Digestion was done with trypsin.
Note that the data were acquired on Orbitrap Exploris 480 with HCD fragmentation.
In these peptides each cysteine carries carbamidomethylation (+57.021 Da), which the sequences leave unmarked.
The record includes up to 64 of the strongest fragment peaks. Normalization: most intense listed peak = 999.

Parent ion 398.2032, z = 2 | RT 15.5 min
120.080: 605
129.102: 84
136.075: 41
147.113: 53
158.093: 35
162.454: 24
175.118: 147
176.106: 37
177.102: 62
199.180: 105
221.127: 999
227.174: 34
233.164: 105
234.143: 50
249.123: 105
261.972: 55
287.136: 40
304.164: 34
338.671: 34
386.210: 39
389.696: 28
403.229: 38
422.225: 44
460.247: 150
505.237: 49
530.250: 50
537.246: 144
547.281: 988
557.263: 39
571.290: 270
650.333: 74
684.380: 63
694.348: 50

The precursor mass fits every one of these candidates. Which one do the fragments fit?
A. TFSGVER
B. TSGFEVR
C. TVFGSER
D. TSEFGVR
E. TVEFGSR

Pick A, TFSGVER. Matched b and y fragment ions: 7 for A, 4 for B, 3 for C, 3 for D and 2 for E.

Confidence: very strong, 99%
Peak annotations: 175.118 [y(1)], 304.164 [y(2)], 403.229 [y(3)], 460.247 [y(4)], 547.281 [y(5)], 694.348 [y(6)], 249.123 [b(2)], 158.093 [y(1)-NH3], 287.136 [y(2)-NH3], 530.250 [y(5)-NH3], 338.671 [y(6)-H2O++], 221.127 [a(2)], 120.080 [imm F]